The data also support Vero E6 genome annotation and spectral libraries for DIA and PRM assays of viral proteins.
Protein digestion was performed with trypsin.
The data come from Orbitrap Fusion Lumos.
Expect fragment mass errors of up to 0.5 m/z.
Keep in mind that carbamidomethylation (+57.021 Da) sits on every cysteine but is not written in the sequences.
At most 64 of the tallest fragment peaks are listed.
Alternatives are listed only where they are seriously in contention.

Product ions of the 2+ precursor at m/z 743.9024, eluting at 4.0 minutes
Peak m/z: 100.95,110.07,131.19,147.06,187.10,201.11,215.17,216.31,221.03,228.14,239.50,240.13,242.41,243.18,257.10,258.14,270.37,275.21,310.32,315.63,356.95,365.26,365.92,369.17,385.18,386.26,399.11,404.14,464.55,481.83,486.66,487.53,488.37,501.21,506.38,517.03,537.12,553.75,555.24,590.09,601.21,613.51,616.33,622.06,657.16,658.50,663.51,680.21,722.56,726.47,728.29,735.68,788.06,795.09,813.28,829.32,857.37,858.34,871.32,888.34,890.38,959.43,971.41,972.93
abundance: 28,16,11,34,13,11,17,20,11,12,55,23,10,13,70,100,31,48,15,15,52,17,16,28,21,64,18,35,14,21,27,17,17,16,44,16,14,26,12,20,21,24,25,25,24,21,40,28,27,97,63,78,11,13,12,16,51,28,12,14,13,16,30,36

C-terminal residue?
Lysine (K)

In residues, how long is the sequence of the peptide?
14 amino acid residues.

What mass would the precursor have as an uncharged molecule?
It is 1485.790 Da, since (m/z − 1.00728) × 2 gives that value.

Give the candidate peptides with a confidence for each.
RTVTAAGAENIQQK
Assignment confidence: 0.99

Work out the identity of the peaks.
147.06 y1 | 275.21 y2 | 258.14 b2 | 728.29 b8 | 857.37 b9 | 971.41 b10 | 257.10 y2-H2O | 385.18 y3-H2O | 240.13 b2-H2O | 501.21 a5 | 858.34 b9 M+1

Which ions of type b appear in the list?
b2, b8, b9 and b10.

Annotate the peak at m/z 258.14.
The peak at m/z 258.14 is the ion b2, which here means the first 2 residues (RT), charge 1+.

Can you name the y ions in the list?
y1 and y2.

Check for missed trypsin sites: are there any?
Cleavage did not occur after R1; the total is 1.